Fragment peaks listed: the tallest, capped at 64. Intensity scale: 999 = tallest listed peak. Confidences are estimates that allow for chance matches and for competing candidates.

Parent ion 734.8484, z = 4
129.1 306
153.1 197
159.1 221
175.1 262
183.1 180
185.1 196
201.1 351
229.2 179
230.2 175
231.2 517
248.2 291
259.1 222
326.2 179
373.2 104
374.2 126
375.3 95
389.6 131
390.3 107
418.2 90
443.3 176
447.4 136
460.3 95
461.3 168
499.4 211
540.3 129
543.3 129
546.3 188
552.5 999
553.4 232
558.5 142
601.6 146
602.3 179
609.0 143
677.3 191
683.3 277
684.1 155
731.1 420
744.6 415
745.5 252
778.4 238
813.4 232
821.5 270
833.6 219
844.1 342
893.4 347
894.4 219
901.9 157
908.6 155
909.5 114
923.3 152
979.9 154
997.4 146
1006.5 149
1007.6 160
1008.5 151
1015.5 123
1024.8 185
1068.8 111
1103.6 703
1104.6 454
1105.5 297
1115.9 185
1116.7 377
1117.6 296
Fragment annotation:
| m/z | ion |
|---|---|
| 175.1 | y1 +R |
| 418.2 | y3 +NE |
| 546.3 | y4 +K |
| 677.3 | y5 +M |
| 778.4 | y6 +T |
| 893.4 | y7 +D |
| 447.4 | y7++ |
| 1006.5 | y8 +L |
| 1103.6 | y9 +P |
| 552.5 | y9++ |
| 609.0 | y10++ +L |
| 833.6 | y15++ |
| 901.9 | y16++ +H |
| 683.3 | y18+++ +PF |
| 1115.9 | y20++ +PS |
| 744.6 | y20+++ |
| 259.1 | b2-NH3 |
| 373.2 | b3-H2O |
| 374.2 | b3-NH3 |
| 460.3 | b4-H2O |
| 461.3 | b4-NH3 |
| 908.6 | b17-H2O++ |
| 248.2 | a2 |
| 894.4 | y7 isotope |
| 1104.6 | y9 isotope |
ID: QFDSPMPSPFHGGSFTLPLDTMKNER
Conf.: confident
Alternative assignments: n/a
Formula: C130H194N34O40S2; Mass error: +0.4 ppm; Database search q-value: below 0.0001; Protein match: Microtubule-associated protein 2 (Map2, P20357); Protein's organism: Mus musculus; Precursor neutral mass: 2935.364 Da

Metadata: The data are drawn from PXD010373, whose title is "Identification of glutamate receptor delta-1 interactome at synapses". The sample derives from Mus musculus. Conditions of this sample: strain: Swiss; material: brain synaptic membrane fraction; time: postnatal day 15; extract: immunoprecipitation, on-bead tryptic digest. Enzyme used for proteolysis: trypsin. The fragmentation method was HCD, and the measurements were made on Orbitrap Fusion Lumos. Fragment tolerance: 0.5 m/z.